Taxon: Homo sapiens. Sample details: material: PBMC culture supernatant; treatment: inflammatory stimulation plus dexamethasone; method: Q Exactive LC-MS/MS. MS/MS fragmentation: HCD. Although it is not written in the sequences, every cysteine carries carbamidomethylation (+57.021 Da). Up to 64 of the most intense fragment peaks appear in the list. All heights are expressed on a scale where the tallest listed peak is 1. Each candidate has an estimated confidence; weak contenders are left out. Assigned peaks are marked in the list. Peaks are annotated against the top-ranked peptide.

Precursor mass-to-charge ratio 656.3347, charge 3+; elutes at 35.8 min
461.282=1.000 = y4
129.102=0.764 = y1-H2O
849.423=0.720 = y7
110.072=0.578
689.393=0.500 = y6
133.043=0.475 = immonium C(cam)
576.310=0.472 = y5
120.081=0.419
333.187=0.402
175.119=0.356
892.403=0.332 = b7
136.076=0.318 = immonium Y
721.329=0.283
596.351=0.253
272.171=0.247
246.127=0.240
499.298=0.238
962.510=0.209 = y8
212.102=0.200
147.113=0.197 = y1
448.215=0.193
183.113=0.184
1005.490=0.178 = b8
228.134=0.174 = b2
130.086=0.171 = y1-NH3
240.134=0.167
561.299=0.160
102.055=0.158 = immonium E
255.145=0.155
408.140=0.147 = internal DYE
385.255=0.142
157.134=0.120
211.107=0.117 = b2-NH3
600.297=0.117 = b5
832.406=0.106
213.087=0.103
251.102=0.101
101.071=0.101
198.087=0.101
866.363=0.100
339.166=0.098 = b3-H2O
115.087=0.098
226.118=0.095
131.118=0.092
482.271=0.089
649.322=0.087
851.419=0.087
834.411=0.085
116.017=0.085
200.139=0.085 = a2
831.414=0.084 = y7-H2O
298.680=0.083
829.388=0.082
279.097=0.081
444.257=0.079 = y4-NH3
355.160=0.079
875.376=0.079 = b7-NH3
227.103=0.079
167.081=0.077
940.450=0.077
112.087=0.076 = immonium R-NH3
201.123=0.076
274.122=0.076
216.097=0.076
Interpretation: LNEKDYELLCLDGTRK
ID confidence: 99%
Could also be: -
PTMs: only the fixed ones
Formula: C84H139N23O29S
Theoretical neutral mass: 1965.9830 Da
Precursor mass error: -0.4 ppm
Share of listed intensity explained: 50%
Cleavages seen: 9 of 15
Protein match: Serotransferrin (TF, P02787)
Residues the ladder does not order: L1-N2, E3-D5, Y6-E7, G13-R15